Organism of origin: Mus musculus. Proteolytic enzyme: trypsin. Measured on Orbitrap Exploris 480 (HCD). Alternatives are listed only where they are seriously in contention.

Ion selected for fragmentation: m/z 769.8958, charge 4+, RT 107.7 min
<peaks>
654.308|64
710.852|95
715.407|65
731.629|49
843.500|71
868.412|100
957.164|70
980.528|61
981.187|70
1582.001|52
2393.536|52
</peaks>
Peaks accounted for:
715.41,y6
843.50,y7 +K
654.31,b11²⁺
710.85,b12²⁺ +L
868.41,b14²⁺ +WE
Candidates, best first:
1. HAMEQRPSQELLWELQQEKDLLQAR: 0.60
Measured neutral mass: 3075.554 Da